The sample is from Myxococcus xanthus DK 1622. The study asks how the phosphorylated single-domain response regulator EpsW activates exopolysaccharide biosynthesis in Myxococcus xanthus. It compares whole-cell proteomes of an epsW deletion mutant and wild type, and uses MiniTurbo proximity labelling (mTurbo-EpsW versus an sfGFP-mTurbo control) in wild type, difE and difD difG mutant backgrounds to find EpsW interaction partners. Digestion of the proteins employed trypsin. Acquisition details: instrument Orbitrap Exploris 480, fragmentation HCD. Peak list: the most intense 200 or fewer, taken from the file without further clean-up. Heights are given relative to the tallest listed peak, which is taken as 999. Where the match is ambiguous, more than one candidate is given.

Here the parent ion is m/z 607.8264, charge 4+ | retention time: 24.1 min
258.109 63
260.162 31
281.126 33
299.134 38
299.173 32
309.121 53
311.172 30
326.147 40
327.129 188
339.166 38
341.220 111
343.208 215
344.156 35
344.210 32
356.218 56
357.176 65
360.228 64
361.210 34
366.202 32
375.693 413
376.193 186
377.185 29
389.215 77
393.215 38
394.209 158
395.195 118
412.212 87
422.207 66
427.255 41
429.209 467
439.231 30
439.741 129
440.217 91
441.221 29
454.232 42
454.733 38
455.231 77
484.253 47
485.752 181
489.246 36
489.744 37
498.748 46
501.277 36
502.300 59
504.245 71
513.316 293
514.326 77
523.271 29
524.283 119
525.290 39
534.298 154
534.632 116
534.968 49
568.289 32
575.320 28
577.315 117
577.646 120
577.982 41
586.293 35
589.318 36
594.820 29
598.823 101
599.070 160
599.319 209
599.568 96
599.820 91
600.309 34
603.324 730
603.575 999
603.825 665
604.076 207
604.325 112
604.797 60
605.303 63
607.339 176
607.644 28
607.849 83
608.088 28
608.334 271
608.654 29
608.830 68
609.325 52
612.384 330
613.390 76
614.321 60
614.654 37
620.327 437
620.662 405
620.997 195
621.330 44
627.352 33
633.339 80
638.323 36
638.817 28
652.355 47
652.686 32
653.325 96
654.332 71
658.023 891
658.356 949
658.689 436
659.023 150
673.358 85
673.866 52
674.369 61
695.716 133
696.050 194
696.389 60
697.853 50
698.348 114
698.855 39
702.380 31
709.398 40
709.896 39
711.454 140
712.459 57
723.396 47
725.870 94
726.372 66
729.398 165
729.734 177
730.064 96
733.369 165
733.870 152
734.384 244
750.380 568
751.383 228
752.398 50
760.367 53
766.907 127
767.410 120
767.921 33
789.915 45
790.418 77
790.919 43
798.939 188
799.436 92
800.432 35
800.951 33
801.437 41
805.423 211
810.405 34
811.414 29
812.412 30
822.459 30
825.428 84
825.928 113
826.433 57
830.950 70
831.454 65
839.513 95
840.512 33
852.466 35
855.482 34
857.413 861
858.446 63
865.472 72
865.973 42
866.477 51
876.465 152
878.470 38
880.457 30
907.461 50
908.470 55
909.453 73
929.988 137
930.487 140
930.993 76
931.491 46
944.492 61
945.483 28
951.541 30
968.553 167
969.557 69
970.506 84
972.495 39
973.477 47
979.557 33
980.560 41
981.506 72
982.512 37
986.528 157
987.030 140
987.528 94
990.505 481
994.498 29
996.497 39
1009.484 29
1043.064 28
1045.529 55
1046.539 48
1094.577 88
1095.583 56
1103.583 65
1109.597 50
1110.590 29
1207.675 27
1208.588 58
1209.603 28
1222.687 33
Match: QNTIIEEVRPLAADKPESYVR
Probability: 99%
PTMs: none
Formula: C106H174N30O35
Calculated monoisotopic mass: 2427.2758 Da
Precursor mass error: +0.3 ppm
Matched intensity: 52%
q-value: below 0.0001
Protein: Probable ATP-binding protein YbiT (MXAN_3339, Q1D735)
Species: Myxococcus xanthus
Stretches of unproven order: Q1-N2, P10-L11, A12-D14, S18-R21
Assignments: 603.575 (precursor-17(4+)); 658.356 (y17(3+) isotope); 658.023 (y17(3+)); 603.324 (precursor-18(4+)); 603.825 (precursor-17(4+) isotope); 750.380 (y6); 620.327 (y16(3+)); 658.689 (y17(3+) 2nd isotope); 375.693 (y6(2+)); 620.662 (y16(3+) isotope); 751.383 (y6 isotope); 604.076 (precursor-17(4+) 2nd isotope); 620.997 (y16(3+) 2nd isotope); 696.050 (y18(3+) isotope); 327.129 (b3-17); 376.193 (y6(2+) isotope); 729.734 (y19(3+) isotope); 729.398 (y19(3+)); 986.528 (y17(2+)); 534.298 (y14(3+)); 659.023 (y17(3+) 3rd isotope); 930.487 (y16(2+) isotope); 987.030 (y17(2+) isotope); 929.988 (y16(2+)); 695.716 (y18(3+)); 439.741 (y7(2+)); 766.907 (b14-18(2+)); 577.646 (y15(3+) isotope); 767.410 (b14-18(2+) isotope); 524.283 (y4); 577.315 (y15(3+)); 534.632 (y14(3+) isotope); 604.325 (precursor-17(4+) 3rd isotope); 730.064 (y19(3+) 2nd isotope); 653.325 (y5); 987.528 (y17(2+) 2nd isotope); 440.217 (b4-17); 673.358 (y12(2+)); 930.993 (y16(2+) 2nd isotope); 865.472 (y15(2+)); 654.332 (y5 isotope); 830.950 (b15-18(2+)); 831.454 (b15-18(2+) isotope); 258.109 (internal AAD); 944.492 (b17-17(2+)); 696.389 (y18(3+) 2nd isotope); 356.218 (internal IIE); 866.477 (y15(2+) 2nd isotope); 534.968 (y14(3+) 2nd isotope); 931.491 (y16(2+) 3rd isotope); 621.330 (y16(3+) 3rd isotope); 865.973 (y15(2+) isotope); 577.982 (y15(3+) 2nd isotope); 709.398 (b13-18(2+)); 326.147 (b3-18); 709.896 (b13-18(2+) isotope); 525.290 (y4 isotope); 878.470 (y7); 501.277 (y13(3+)); 344.156 (b3); 810.405 (b7-18); 800.951 (y14(2+)); 568.289 (y10(2+)); 812.412 (b7-18 2nd isotope); 439.231 (b4-18); 441.221 (b4-17 isotope); 811.414 (b7-18 isotope); 1043.064 (y18(2+))
Likely also present: FVEQVVGIPAR/2 at m/z 607.85, with 343.208 (y3); 504.245 (b4); 513.316 (y5); 612.384 (y6); 702.380 (b6); 711.454 (y7); 839.513 (y8); 968.553 (y9)